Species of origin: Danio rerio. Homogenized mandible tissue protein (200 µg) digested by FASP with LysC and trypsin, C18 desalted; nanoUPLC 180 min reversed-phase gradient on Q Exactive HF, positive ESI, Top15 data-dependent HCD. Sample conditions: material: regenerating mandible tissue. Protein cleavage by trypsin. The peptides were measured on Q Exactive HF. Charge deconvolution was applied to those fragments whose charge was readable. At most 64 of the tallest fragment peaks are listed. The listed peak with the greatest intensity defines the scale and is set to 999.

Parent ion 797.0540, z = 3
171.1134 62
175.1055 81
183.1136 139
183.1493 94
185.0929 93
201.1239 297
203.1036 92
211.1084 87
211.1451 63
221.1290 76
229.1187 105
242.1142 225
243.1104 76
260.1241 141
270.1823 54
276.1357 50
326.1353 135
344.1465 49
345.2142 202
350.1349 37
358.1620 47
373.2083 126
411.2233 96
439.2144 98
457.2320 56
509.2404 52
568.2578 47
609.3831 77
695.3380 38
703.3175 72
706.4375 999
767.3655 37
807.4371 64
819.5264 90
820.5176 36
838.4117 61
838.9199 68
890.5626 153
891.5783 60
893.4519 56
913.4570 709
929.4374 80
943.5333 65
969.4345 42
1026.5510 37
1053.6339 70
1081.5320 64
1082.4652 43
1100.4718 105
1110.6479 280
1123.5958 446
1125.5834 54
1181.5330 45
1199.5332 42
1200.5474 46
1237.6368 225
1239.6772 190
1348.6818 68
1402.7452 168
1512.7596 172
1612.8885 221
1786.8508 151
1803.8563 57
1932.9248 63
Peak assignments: 175.1055 -> y3^2 +TTK; 509.2404 -> y4 +C[+57.0215]; 703.3175 -> y5 +H[+57.0215]; 913.4570 -> y7 +PL; 1026.5510 -> y8 +L; 1123.5958 -> y9 +P; 1237.6368 -> y10 +N; 1512.7596 -> y12 +FQ; 838.4117 -> y13^2 +Y; 1803.8563 -> y14 +Q; 1932.9248 -> y15 +E; 229.1187 -> b2 +EV; 344.1465 -> b3 +D; 457.2320 -> b4 +L; 1348.6818 -> y11-NH3; 1786.8508 -> y14-NH3; 893.4519 -> y14-H2O^2; 211.1084 -> b2-H2O; 326.1353 -> b3-H2O; 439.2144 -> b4-H2O; 568.2578 -> b5-H2O; 201.1239 -> a2; 358.1620 -> internal-DLE; 838.9199 -> y13^2 M+1
Proposed peptides:
1. EVDLEQYFQNPLPLH[+57.0215]C[+57.0215]TTK [90%]
Monoisotopic mass: 2388.1420 Da
Precursor mass error: -0.8 ppm
Share of listed intensity explained: 41%
Bond coverage: 13 of 18
Protein match: 2',3'-cyclic-nucleotide 3'-phosphodiesterase (cnp, A0AC58J1L0)
Organism: Danio rerio
Observed mass: 2388.140 Da
Stretches of unproven order: E1-V2, F8-Q9, P13-L14, T17-K19